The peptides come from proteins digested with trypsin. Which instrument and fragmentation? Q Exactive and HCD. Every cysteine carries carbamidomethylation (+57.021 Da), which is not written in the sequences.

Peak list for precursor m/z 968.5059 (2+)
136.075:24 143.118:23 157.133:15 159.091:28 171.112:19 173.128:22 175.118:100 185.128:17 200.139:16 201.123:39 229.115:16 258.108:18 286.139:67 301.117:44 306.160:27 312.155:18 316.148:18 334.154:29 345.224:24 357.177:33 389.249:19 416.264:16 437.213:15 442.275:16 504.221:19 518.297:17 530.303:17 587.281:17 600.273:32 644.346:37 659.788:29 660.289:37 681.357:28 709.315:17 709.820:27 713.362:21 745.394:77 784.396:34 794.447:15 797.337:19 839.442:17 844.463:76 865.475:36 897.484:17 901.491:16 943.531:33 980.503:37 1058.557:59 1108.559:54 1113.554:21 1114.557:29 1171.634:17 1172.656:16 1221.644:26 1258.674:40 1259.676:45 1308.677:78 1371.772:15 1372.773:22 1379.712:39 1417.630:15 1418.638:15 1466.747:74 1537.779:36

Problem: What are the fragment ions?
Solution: [(175.118, "y1"), (389.249, "y3"), (518.297, "y4"), (681.357, "y5"), (865.475, "y7"), (980.503, "y8"), (1108.559, "y9"), (1221.644, "y10"), (1308.677, "y11"), (1379.712, "y12"), (1466.747, "y13"), (1537.779, "y14"), (171.112, "b2"), (286.139, "b3"), (143.118, "a2"), (357.177, "internal LQD"), (136.075, "imm(Y)")]

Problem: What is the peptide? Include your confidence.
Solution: GLDLASASLQDALYELTR, high

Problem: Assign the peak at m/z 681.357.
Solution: Assignment for m/z 681.357: y5, i.e. the last 5 residues (YELTR), charge 1+.

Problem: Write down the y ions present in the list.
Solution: y1, y3, y4, y5, y7, y8, y9, y10, y11, y12, y13 and y14.